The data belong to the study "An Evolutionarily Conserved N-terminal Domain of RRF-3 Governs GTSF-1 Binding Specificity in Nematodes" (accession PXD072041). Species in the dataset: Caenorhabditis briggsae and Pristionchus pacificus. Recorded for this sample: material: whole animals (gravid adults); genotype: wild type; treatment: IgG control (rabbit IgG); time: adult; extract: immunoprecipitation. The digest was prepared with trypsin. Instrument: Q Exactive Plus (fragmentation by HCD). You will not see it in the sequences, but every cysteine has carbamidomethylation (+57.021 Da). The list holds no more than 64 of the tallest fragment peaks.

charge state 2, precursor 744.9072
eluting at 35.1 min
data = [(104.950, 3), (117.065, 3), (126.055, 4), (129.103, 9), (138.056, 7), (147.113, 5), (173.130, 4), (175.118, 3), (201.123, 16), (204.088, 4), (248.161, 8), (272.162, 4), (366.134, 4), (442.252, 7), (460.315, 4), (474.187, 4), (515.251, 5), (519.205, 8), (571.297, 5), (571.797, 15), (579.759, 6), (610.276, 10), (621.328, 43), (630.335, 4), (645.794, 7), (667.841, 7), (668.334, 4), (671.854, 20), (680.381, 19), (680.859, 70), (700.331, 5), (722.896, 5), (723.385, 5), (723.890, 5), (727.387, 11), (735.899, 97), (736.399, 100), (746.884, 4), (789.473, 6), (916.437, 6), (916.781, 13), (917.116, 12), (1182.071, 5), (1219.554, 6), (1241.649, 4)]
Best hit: ERREESELLVTK
Reliability: 50%
Next best: ERREESEIIVTK (prob. 50%)
The sequence fits with Ile and with Leu.
Precursor neutral mass: 1487.800 Da
Annotated peaks (first sequence):
129.103  y1-H2O
147.113  y1
173.130  internal-VT-CO
201.123  internal-VT
248.161  y2
442.252  b3
460.315  y4
515.251  b8(2+)
571.297  b4
571.797  b9(2+)
621.328  b10(2+)
671.854  b11(2+)
680.381  y11(2+)
700.331  b5
735.899  p-H2O(2+)
736.399  p-NH3(2+)
789.473  y7
1241.649  b10